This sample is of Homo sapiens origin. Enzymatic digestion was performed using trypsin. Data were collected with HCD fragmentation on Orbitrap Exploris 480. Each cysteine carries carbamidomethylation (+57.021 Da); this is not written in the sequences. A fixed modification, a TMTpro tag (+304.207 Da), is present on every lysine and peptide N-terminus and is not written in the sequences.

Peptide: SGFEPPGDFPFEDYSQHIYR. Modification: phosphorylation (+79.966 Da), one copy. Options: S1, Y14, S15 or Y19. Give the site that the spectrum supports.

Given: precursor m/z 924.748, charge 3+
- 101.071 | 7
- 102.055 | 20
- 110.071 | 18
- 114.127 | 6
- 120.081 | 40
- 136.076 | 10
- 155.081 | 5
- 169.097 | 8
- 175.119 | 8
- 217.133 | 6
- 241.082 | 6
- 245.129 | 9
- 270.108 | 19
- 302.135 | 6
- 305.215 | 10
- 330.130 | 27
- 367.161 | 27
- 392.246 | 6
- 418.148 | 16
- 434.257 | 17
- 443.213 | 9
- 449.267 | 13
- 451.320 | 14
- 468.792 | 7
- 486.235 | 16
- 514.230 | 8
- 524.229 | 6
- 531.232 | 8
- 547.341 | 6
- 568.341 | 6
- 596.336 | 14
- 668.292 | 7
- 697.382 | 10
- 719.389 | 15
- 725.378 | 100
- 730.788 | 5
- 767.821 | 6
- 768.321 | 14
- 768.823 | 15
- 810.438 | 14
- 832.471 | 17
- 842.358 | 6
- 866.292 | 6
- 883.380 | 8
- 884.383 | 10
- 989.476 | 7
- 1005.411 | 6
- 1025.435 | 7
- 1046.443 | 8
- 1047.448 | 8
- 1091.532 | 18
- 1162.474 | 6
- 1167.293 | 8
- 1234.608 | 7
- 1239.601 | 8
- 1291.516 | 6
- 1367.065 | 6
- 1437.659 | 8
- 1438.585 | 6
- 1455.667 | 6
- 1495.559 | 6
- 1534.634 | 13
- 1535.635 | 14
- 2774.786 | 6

Answer: Y19 (SGFEPPGDFPFEDYSQHIY[+79.9663]R). There is a fit between y2 at 418.148, y3 at 531.232 and y4 at 668.292 and Y19, and none between y2 at 418.148, y3 at 531.232 and y4 at 668.292 and S15. The fragment evidence, y2 at 418.148, y3 at 531.232 and y6 at 883.380, agrees with Y19 but not with Y14. Modification at Y19 explains y2 at 418.148, b4 at 725.378 and b8 at 1091.532; modification at S1 does not.

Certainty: 99%
Peak annotations:
b4 725.378
imm F 120.081
int. PPGD 367.161
imm E 102.055
int. PGD 270.108
imm H 110.071
b8 1091.532
y2 418.148
b3 596.336
y11 13C 1535.635
b2 449.267
y11 1534.634
cleaved tag 305.215
a4 697.382
imm Y 136.076
int. PPGDF 514.230
y7 13C 1047.448
y6 883.380
y1 175.119
y3 531.232
y7 1046.443
y4 668.292
imm Q 101.071
a3 568.341
y11^2 767.821
b1 392.246